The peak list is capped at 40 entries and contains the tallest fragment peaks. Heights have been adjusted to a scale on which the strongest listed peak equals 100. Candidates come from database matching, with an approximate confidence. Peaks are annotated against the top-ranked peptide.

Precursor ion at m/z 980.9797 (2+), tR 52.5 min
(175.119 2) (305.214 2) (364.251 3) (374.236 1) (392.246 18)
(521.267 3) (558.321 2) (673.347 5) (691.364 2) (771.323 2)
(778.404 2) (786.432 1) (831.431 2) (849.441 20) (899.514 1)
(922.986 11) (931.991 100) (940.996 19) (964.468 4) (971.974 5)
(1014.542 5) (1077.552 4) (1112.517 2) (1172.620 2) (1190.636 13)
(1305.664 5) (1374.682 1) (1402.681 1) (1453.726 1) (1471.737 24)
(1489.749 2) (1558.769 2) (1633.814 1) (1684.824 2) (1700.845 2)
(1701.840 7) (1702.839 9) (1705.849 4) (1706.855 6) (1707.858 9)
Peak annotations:
m/z 175.119: y1
m/z 521.267: y5
m/z 778.404: y8
m/z 849.441: y9
m/z 964.468: y10
m/z 1077.552: y11
m/z 1190.636: y12
m/z 1305.664: y13
m/z 392.246: b1
m/z 771.323: b4
m/z 1112.517: b7
m/z 831.431: y9-H2O
m/z 1374.682: y14-H3PO4
m/z 1471.737: y15-H3PO4
m/z 558.321: b3-H3PO4
m/z 673.347: b4-H3PO4
m/z 786.432: b5-H3PO4
m/z 899.514: b6-H3PO4
m/z 1014.542: b7-H3PO4
m/z 1172.620: b9-H3PO4
m/z 364.251: a1
m/z 931.991: precursor-H3PO4^2+
m/z 971.974: precursor-H2O^2+
m/z 305.214: intact tag
ID: [+304.2071]-SPS[+79.9663]DLLDASAVSATSR 0.80; else [+304.2071]-S[+79.9663]PSDLLDASAVSATSR 0.20
These differ only in where the modification sits.
Protein match: Syntaxin-10 (STX10, O60499)
Protein positions: 132-147
Organism: Homo sapiens
Precursor neutral mass: 1959.945 Da

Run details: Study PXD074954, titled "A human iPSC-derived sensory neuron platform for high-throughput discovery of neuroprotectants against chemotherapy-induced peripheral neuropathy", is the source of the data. Sample: Homo sapiens. The study builds a human iPSC-derived sensory neuron model of paclitaxel-induced axon degeneration and screens kinase inhibitors for neuroprotection, identifying STE20 kinases (MAP4K4, MINK1, TNIK) as targets. This dataset holds the 24 high-pH reversed-phase fractions of one TMTpro 18plex phosphoproteome multiplex, in which the compared conditions are mixed within each run. Experimental condition: run type: fraction series; extract: Fe-NTA phosphopeptide enrichment; fraction: 14. Enzyme used for proteolysis: trypsin. The fragmentation method was HCD, and the measurements were made on Orbitrap Ascend.